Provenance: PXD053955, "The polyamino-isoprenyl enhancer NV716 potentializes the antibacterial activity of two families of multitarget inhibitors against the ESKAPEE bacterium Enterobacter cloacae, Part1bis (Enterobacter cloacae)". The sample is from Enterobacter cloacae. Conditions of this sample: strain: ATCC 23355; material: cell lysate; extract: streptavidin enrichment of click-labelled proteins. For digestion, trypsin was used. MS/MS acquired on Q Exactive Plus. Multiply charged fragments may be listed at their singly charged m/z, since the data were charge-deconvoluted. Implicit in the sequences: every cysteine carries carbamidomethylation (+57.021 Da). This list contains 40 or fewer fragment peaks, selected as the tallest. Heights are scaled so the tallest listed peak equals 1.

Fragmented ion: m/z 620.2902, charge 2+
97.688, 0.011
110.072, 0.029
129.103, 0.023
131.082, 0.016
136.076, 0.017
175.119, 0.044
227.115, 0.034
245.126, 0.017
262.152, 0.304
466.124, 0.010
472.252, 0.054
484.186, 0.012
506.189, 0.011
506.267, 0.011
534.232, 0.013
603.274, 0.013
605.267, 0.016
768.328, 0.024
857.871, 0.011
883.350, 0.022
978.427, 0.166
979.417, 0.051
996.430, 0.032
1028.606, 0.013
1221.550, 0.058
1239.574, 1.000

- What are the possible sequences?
  SRLDYNNDSR
Estimated confidence: high
Other candidates: none

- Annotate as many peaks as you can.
  136.076 is imm Y, 175.119 is y1, 227.115 is b2-NH3, 245.126 is y2-NH3, 262.152 is y2, 472.252 is b4, 605.267 is y5, 768.328 is y6, 883.350 is y7, 978.427 is b8, 979.417 is y8-NH3, 996.430 is y8, 1239.574 is parent

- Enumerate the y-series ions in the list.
  y1, y2, y5, y6, y7 and y8.

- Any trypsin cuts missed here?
  1 missed: after R2.